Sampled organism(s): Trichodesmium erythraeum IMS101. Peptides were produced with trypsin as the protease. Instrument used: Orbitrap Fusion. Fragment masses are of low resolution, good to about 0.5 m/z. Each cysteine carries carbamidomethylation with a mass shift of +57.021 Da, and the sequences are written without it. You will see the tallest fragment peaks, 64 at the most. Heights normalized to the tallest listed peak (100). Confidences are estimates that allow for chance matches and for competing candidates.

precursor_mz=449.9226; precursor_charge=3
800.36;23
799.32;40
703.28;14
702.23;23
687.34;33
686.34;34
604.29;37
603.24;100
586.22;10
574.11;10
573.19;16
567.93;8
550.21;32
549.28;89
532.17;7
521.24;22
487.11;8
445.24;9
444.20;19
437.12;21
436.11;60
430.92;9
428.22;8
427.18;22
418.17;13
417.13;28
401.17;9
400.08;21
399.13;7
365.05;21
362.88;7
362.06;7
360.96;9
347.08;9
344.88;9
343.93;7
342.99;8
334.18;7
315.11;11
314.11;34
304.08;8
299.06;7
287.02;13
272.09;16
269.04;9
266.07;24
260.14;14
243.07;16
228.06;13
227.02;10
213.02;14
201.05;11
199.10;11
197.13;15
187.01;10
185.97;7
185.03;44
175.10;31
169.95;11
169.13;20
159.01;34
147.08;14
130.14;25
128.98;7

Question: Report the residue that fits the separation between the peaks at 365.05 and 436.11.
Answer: Gap: 71.06 | Match: alanine (A) | Residue mass: 71.04

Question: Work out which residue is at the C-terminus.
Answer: Arginine [R].

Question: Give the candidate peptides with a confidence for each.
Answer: HQVALPVWLER
ID confidence: 0.99

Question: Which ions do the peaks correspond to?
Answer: 603.24 y4, 549.28 b5, 436.11 b4, 799.32 y6, 604.29 y4 isotope, 159.01 immonium W, 550.21 b5 isotope, 175.10 y1, 417.13 y3, 266.07 b2 or b5-H2O 2+, 800.36 y6 isotope, 702.23 y5, 365.05 b3, 437.12 b4 isotope, 400.08 y6 2+ or y3-NH3, 287.02 y2-NH3, 586.22 y4-NH3, 347.08 b3-H2O, 304.08 y2, 399.13 y3-H2O, 532.17 b5-NH3

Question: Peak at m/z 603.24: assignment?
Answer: Identity of m/z 603.24: y4 - the last 4 residues (WLER), charge 1+.

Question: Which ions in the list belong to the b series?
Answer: b3, b4 and b5.